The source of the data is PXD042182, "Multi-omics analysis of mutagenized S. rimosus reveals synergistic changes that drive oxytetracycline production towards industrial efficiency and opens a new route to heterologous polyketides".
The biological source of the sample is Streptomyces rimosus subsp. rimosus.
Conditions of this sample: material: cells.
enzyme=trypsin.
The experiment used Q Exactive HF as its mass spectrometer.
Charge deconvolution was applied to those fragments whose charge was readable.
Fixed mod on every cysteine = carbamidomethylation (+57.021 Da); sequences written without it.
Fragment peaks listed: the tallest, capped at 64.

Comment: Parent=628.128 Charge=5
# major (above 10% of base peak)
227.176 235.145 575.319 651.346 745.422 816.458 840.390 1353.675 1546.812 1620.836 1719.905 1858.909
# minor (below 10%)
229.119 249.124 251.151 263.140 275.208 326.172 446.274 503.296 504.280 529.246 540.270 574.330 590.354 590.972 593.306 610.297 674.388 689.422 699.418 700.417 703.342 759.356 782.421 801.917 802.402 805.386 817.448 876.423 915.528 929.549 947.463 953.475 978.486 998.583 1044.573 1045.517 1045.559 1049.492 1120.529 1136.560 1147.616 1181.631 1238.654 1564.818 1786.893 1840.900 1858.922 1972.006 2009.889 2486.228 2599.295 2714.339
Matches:
  IIVPDIVDYHLPESGGFHNCAIVSIDKK, 90%
Chemical formula: C142H222N36O42S | Calculated monoisotopic mass: 3135.6063 Da | Share of listed intensity explained: 22% | Precursor neutral mass: 3135.604 Da | Order taken from the database: V3-P4, V7-D8, Y9-H10, P12-H18, N19-I22, S24-D26
Fragment matches:
- b2, 227.176
- y2, 275.208
- int. PDI, 326.172
- int. PDIVD, 540.270
- y5, 590.354
- y6, 689.422
- y20++, 1136.560
- y10, 1147.616
- y17-H2O, 1840.900
- y17, 1858.909
- y18, 1972.006
- y22, 2486.228
- y23, 2599.295
- y24, 2714.339